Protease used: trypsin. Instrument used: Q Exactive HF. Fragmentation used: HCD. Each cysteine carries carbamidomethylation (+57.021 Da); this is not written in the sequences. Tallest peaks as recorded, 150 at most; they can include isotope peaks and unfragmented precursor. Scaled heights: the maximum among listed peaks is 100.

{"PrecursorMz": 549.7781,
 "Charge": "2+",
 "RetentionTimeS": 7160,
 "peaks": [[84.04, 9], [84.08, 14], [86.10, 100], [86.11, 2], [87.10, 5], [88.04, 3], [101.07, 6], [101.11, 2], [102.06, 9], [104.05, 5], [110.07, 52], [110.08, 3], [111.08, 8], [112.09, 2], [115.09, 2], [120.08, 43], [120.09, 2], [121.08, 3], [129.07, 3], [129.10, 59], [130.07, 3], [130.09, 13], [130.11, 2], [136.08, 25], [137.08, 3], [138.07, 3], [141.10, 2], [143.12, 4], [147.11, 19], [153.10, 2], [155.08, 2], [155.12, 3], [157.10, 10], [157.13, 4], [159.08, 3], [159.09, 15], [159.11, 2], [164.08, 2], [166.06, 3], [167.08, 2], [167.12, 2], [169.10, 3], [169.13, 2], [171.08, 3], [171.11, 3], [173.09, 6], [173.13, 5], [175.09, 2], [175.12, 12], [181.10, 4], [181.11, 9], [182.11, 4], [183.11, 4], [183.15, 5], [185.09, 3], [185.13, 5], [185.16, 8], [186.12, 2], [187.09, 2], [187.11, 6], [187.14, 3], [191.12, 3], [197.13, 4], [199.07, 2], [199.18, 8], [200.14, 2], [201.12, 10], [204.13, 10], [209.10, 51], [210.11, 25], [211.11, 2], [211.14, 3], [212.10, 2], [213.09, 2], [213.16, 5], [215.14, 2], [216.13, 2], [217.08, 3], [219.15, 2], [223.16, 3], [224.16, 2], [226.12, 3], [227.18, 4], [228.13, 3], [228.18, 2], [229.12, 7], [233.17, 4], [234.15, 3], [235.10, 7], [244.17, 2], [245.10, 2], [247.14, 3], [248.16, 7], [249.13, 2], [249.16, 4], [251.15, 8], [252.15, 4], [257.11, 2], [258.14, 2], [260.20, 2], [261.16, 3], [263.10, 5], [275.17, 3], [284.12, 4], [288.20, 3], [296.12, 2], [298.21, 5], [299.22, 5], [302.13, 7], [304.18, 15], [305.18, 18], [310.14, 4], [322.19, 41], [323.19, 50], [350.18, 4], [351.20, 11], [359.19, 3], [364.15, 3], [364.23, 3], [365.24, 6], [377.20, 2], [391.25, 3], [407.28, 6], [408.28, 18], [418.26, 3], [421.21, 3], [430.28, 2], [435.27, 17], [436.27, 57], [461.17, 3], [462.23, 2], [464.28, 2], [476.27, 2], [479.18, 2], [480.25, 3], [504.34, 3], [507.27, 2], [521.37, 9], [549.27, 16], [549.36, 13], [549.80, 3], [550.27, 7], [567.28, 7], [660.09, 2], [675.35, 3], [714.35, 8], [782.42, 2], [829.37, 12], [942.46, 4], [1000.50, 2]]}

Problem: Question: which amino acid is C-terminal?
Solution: K, lysine.

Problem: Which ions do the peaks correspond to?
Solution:
- y1, 147.11
- y2, 204.13
- y3, 351.20
- y4, 480.25
- y5, 567.28
- y6, 714.35
- y7, 829.37
- y8, 942.46
- b2, 157.10
- y1-NH3, 130.09
- y2-H2O, 186.12
- y2-NH3, 187.11
- y4-H2O, 462.23
- a2, 129.10
- FSE internal, 364.15
- DFSE internal, 479.18
- immonium E-H2O, 84.04
- immonium K-NH3, 84.08
- immonium L/I, 86.10
- immonium D, 88.04
- immonium K, 101.11
- immonium E, 102.06
- immonium F, 120.08
- immonium L/I isotope, 87.10
- immonium F isotope, 121.08
- a2 isotope, 130.11

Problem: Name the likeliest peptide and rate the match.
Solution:
#1 GVIDFSEFGK - 0.99